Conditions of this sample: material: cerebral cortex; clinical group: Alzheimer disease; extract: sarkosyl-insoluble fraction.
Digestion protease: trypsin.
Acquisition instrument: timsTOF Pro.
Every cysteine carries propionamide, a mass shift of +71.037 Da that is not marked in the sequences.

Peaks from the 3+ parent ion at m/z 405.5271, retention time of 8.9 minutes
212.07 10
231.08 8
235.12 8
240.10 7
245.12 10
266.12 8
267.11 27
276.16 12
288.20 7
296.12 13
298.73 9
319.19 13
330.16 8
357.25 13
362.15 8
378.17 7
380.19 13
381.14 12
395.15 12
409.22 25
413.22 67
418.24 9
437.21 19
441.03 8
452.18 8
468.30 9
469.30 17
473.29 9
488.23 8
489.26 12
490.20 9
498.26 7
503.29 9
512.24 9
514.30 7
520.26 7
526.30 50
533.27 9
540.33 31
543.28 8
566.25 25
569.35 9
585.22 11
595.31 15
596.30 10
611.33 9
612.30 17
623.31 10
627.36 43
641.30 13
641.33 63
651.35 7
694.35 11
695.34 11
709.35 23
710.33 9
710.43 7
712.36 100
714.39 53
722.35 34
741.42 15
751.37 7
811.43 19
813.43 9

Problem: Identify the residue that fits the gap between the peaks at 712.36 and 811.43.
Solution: The residue matching the gap of 99.07 is valine (V), residue mass 99.07.

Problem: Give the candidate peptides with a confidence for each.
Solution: SSDNVADLHEK
Estimated probability: 99%

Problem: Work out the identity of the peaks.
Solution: {"y2": 276.16, "internal LHE": 380.19, "y3": 413.22, "internal ADLH": 437.21, "y9-NH3^2": 512.24, "y4": 526.30, "y5-H2O": 623.31, "y5": 641.33, "y6-H2O": 694.35, "y6-NH3": 695.34, "y6": 712.36, "y7": 811.43}

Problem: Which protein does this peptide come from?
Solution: Proteasome subunit beta type-5 (PSMB5, P28074), residues 247 to 257.